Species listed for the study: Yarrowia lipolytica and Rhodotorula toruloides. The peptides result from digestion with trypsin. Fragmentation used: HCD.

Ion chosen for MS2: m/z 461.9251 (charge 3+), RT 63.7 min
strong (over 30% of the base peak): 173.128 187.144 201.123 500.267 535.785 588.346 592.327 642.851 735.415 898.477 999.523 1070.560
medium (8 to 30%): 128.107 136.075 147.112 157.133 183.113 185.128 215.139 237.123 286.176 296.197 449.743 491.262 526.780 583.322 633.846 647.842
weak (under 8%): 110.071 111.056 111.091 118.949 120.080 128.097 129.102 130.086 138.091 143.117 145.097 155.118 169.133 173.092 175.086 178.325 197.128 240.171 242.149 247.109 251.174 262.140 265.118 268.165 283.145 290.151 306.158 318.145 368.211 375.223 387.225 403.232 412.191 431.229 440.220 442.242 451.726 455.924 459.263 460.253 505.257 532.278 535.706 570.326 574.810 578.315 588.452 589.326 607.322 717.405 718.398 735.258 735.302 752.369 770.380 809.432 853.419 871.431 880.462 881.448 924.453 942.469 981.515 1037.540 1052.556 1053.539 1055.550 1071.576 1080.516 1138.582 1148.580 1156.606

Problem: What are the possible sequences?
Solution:
#1 VTLATYFGRLDK: 99%

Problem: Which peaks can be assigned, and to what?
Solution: y1 +K = 147.112; y2 +D = 262.140; y3 +L = 375.223; y5 +GR = 588.346; y6 +F = 735.415; y6^2 = 368.211; y7 +Y = 898.477; y7^2 = 449.743; y8 +T = 999.523; y8^2 = 500.267; y9 +A = 1070.560; y9^2 = 535.785; y10^2 +L = 592.327; y11^2 +T = 642.851; b2 +VT = 201.123; y1-H2O = 129.102; y1-NH3 = 130.086; y6-H2O = 717.405; y7-H2O = 880.462; y7-NH3 = 881.448; y8-H2O = 981.515; y8-H2O^2 = 491.262; y9-H2O = 1052.556; y9-NH3 = 1053.539; y9-H2O^2 = 526.780; y10-H2O^2 = 583.322; y11-H2O^2 = 633.846; b2-H2O = 183.113; b3-H2O = 296.197; a2 = 173.128; parent-H2O^3 = 455.924; internal AT-CO = 145.097; internal LA-CO = 157.133; internal AT = 173.092; internal LA = 185.128; internal TL-CO = 187.144; internal TL-H2O = 197.128; internal TL = 215.139; internal TY-CO = 237.123; internal TY-H2O = 247.109; internal TY = 265.118; internal TLA-H2O = 268.165; internal TLA = 286.176; internal TLAT = 387.225; internal GRLD = 442.242; immonium F = 120.080; immonium Y = 136.075